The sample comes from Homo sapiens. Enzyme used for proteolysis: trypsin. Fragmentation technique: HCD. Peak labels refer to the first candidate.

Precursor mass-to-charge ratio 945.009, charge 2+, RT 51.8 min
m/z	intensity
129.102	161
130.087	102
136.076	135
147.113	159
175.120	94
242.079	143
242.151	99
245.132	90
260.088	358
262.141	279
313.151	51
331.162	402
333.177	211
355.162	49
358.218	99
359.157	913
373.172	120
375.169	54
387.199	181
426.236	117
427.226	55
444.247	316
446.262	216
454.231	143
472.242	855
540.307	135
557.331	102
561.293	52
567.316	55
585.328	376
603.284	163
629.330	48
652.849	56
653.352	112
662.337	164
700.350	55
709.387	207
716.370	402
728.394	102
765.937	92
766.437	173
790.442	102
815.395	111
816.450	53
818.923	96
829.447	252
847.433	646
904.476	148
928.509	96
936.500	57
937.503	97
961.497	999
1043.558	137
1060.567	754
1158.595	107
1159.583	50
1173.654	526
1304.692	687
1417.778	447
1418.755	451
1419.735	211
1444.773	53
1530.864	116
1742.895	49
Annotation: y1 +K 147.113; y2 +D 262.141; y3 +A 333.177; y4 +L 446.262; y5 +D 561.293; y6 +T 662.337; y8 +NK 904.476; y9 +G 961.497; y10 +V 1060.567; y11 +L 1173.654; y12 +M 1304.692; y12++ 652.849; y13 +I 1417.778; y13++ 709.387; y14 +I 1530.864; y14++ 765.937; b3 +GSD 260.088; b4 +V 359.157; b5 +I 472.242; b6 +I 585.328; b7 +M 716.370; b8 +L 829.447; b17 1742.895; y1-H2O 129.102; y1-NH3 130.087; b3-H2O 242.079; b5-H2O 454.231; b6-H2O 567.316; a4 331.162; a5 444.247; a6 557.331; precursor-NH3++ 936.500; internal-IM 245.132; internal-IIM 358.218
Proposed sequence: GSDVIIMLVGNKTDLADK
Reliability: 99%
Modifications: none
Monoisotopic mass: 1887.9976 Da
Share of listed intensity explained: 72%
Bonds covered: 14 of 17
Residues whose order the peaks leave open: G1-D3, N11-K12